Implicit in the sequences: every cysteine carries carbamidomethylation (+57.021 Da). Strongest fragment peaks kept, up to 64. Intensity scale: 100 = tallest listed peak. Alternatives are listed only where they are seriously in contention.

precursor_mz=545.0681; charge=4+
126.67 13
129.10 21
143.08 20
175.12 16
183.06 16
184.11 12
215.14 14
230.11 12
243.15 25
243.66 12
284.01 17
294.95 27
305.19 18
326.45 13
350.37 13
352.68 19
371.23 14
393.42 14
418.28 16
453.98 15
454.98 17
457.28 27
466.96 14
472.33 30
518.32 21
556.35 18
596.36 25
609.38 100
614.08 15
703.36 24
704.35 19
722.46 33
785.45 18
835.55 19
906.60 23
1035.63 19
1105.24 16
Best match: NKTLVTQNSGVEALIHAILR
P(correct): 99%
Formula: C95H165N29O29
Mass error: +4.8 ppm
Intensity explained: 57%
Species: Homo sapiens
Measured neutral mass: 2176.243 Da
Fragment matches:
- 175.12: y1
- 215.14: int(TL)
- 230.11: int(TQ)
- 243.15: b2
- 305.19: y5^2
- 418.28: y7^2
- 457.28: b4
- 472.33: y4
- 518.32: y9^2
- 556.35: b5
- 596.36: y11^2
- 609.38: y5
- 722.46: y6
- 785.45: b7
- 835.55: y7
- 906.60: y8
- 1035.63: y9

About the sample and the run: Taxonomy: Homo sapiens. Experimental condition: material: lens fiber cells; extract: urea-insoluble fraction; lens region: outer nucleus. Proteins were subjected to digestion with trypsin. Spectra from Q Exactive, fragmentation method HCD.